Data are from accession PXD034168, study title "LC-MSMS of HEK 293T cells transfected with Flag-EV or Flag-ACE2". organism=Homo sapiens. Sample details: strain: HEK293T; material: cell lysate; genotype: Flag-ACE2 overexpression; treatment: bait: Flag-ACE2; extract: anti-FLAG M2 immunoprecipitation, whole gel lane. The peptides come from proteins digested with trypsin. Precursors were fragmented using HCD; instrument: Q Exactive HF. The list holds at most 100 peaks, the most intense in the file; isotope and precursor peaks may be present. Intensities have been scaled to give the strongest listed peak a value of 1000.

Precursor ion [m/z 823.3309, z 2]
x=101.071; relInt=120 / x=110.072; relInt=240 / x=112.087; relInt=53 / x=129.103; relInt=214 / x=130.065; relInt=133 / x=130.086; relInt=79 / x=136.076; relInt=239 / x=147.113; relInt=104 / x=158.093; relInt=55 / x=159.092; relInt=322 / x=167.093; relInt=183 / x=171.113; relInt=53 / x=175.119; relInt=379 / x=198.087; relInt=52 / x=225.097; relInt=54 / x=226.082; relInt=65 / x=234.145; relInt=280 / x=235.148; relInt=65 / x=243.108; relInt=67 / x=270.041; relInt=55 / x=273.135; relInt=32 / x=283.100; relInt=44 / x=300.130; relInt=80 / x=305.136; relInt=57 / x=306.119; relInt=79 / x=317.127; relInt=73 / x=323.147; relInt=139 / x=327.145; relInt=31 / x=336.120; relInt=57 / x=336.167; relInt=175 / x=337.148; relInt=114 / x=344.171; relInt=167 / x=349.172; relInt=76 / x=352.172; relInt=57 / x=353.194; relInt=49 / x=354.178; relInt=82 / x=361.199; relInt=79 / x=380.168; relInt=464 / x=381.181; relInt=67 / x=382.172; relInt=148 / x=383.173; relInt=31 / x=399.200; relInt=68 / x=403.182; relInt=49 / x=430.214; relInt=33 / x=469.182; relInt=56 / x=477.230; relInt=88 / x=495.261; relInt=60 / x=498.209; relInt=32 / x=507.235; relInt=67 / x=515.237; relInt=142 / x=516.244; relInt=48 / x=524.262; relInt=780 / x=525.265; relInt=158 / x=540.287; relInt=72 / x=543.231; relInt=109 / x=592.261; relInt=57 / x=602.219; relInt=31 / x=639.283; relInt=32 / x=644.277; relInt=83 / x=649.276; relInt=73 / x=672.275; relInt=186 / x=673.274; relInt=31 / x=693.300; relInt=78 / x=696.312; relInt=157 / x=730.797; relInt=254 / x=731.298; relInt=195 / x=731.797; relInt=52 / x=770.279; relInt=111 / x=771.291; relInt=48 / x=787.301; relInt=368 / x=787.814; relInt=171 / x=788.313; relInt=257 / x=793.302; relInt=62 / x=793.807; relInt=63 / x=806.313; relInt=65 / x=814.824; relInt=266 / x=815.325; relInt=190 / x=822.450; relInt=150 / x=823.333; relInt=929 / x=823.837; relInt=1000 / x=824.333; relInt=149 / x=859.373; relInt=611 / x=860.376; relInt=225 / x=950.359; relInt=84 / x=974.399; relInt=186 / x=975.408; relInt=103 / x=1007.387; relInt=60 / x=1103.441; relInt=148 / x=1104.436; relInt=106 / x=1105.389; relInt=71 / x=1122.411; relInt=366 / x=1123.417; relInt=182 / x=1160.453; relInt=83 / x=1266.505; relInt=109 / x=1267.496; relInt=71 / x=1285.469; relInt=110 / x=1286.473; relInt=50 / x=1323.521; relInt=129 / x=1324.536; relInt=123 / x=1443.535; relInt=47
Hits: {"ANH[Carbamidomethyl]YEDYGDYWR": "20%", "[Carbamidomethyl]-ANHYEDYGDYWR": "10%"}
Peak assignments (best match):
y1 175.119
y2 361.199
y3 524.262
y4 639.283
y5 696.312
y6 859.373
y7 974.399
y8 1103.441
y9 1266.505
y10²⁺ 730.797
y11²⁺ 787.814
b3 380.168
b4 543.231
b5 672.275
b6 787.301
b7 950.359
b8 1007.387
b9 1122.411
b10 1285.469
y2-NH3 344.171
y3-NH3 507.235
b6-NH3 770.279
b9-NH3 1105.389
a2 158.093
a3 352.172
a4 515.237
a5 644.277
prec-NH3²⁺ 814.824
prec²⁺ 823.333
internal DYG 336.120
internal H[Carbamidomethyl]YED 602.219
imm(H) 110.072
imm(R-NH3) 112.087
imm(Y) 136.076
imm(W) 159.092
a4 M+1 516.244
y3 M+1 525.265
b5 M+1 673.274
y10²⁺ M+1 731.298
y10²⁺ M+2 731.797
y11²⁺ M+1 788.313
prec-NH3²⁺ M+1 815.325
prec²⁺ M+1 823.837
prec²⁺ M+2 824.333
y6 M+1 860.376
y7 M+1 975.408
y8 M+1 1104.436
b9 M+1 1123.417
b10 M+1 1286.473